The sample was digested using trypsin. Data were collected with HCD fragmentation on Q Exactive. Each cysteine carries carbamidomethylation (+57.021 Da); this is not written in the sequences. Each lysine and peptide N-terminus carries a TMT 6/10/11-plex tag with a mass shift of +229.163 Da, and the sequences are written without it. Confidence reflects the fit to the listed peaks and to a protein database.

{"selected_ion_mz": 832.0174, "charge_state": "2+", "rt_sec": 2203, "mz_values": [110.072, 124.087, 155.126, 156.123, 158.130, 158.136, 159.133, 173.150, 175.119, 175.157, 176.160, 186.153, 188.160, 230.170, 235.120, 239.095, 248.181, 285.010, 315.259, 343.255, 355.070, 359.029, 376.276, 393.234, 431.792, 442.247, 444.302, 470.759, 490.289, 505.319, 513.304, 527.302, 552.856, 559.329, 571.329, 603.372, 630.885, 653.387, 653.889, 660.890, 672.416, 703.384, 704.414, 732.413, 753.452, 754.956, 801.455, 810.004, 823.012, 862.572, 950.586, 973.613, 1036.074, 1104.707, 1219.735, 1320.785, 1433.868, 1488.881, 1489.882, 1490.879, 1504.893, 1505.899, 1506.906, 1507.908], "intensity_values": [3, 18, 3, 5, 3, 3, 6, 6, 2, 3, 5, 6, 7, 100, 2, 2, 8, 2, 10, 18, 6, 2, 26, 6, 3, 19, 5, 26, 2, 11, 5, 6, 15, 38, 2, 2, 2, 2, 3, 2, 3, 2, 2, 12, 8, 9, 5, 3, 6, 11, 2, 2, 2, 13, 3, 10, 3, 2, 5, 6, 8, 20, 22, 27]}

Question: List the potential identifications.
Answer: LTDLEKEK (confidence 99%)

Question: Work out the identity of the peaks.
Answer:
230.17,tag ion
315.26,a1
343.26,b1
376.28,y1
444.30,b2
505.32,y2
552.86,y5^2
559.33,b3
660.89,y7^2
672.42,b4
801.46,b5
823.01,precursor-H2O^2
862.57,y3
973.61,y4-H2O
1104.71,y5
1219.74,y6
1320.79,y7

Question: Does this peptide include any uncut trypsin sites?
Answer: Total missed: 1 (after K6).